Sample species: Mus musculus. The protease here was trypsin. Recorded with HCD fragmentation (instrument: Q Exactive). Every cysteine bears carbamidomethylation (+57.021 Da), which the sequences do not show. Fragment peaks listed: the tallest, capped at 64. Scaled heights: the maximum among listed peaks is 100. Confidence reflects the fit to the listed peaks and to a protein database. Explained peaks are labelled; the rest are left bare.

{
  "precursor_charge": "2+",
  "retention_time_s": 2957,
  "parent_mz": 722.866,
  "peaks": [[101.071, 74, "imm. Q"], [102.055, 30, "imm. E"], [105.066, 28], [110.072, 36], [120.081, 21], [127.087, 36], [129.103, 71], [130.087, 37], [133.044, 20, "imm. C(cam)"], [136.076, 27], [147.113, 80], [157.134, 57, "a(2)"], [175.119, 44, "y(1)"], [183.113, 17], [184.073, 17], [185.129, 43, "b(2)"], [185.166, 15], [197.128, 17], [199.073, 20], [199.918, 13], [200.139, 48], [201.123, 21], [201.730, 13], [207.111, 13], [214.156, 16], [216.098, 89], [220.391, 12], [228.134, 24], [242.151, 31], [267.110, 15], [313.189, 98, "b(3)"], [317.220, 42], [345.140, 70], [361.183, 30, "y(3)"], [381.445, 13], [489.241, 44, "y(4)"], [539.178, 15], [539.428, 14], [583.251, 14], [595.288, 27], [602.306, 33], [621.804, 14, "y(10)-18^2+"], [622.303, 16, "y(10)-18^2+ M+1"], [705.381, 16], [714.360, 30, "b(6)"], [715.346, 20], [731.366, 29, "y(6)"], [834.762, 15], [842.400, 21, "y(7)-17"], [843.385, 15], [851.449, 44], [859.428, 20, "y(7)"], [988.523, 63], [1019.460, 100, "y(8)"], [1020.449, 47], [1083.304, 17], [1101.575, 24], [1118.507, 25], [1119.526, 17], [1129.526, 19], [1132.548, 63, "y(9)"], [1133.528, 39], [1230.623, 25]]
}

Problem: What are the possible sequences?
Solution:
- ALQICQEIQGER - 99%
Apparently also in the isolation window: SQELHELYEGLK/2 at m/z 723.37, with 147.113 (y(1)), 216.098 (b(2)), 317.220 (y(3)), 345.140 (b(3)), 595.288 (b(5)), 851.449 (y(7))